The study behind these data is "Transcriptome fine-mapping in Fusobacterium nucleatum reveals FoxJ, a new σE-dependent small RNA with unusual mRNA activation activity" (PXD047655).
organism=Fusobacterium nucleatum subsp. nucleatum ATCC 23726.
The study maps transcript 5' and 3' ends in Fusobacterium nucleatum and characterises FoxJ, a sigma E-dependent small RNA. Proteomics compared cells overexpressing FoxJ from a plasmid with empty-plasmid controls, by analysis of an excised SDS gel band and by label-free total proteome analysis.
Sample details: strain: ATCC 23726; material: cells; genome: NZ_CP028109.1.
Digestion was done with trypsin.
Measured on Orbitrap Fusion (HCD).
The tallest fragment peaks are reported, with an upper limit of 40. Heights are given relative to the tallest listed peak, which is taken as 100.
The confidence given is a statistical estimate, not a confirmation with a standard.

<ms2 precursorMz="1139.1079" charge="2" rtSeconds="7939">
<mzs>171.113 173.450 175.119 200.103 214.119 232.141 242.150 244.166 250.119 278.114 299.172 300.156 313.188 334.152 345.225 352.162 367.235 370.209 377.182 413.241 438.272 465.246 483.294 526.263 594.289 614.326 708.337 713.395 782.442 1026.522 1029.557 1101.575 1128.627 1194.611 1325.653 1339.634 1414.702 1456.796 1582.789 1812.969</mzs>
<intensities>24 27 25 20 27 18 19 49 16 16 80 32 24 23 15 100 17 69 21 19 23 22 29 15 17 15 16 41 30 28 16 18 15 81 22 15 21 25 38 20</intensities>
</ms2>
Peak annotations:
175.119: y1 +R
345.225: y3 +GL
1029.557: y9
1128.627: y10 +V
1456.796: y13 +TNL
1812.969: y16 +ENL
352.162: b3 +DVH
465.246: b4 +I
594.289: b5 +E
708.337: b6 +N
334.152: b3-H2O
300.156: int(EGL)
Interpretation: DVHIENLTNLVELLEAEGLR
Conf.: probable, 90%
Mods: none
Elemental formula: C99H165N27O34
Precursor error: +0.0 ppm
Intensity explained: 28%
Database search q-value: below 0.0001
Source protein: Lysine 5,6-aminomutase beta subunit (FN1862, Q8RHX8)
Protein positions: 194-213
Taxon: Fusobacterium nucleatum
Measured neutral mass: 2276.201 Da
Order not fixed by the main ion series: D1-H3, T8-L10, E12-E17, G18-L19